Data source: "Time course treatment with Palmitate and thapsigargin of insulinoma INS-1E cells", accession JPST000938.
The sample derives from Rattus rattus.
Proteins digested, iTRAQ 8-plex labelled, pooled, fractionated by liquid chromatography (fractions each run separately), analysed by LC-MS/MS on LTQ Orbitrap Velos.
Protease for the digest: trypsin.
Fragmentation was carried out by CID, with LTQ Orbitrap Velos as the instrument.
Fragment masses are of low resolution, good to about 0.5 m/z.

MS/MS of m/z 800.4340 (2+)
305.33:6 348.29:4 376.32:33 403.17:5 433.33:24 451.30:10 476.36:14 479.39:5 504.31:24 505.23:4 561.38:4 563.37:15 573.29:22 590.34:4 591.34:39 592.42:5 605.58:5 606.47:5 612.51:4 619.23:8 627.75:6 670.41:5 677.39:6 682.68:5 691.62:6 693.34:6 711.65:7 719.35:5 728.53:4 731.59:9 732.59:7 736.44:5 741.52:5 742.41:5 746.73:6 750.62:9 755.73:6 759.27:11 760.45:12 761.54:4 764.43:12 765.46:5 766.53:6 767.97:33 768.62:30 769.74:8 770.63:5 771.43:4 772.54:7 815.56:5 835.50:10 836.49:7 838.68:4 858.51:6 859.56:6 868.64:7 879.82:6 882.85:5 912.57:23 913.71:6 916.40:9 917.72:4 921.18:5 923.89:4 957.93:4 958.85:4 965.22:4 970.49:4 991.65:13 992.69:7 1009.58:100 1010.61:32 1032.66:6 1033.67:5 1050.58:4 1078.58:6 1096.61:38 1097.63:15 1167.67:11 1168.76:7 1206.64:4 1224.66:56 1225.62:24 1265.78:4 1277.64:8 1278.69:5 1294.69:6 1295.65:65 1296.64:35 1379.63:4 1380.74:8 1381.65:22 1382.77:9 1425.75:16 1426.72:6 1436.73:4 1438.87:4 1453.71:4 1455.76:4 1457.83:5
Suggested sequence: (itraq8)-AGASPPPVSELDR 0.99
Mods: an iTRAQ 8-plex tag on the N-terminus | Precursor mass error: -2.3 ppm | Cleavages seen: 8 of 12 | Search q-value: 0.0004 | Protein: Transmembrane protein 160 (Tmem160, A0ABK0LXL8)
Peak assignments: a1 at 348.29; b1 at 376.32; b2 at 433.33; a3 at 476.36; b3 at 504.31; b3 M+1 at 505.23; a4 at 563.37; b4-H2O at 573.29; b4 at 591.34; b4 M+1 at 592.42; y5 at 619.23; b5-H2O at 670.41; y7 at 815.56; y8 at 912.57; y8 M+1 at 913.71; y9-H2O at 991.65; y9-H2O M+1 at 992.69; y9 at 1009.58; y9 M+1 at 1010.61; b9-H2O at 1050.58; y10-H2O at 1078.58; y10 at 1096.61; y10 M+1 at 1097.63; y11 at 1167.67; y11 M+1 at 1168.76; y12-H2O at 1206.64; y12 at 1224.66; y12 M+1 at 1225.62; b12 at 1425.75; b12 M+1 at 1426.72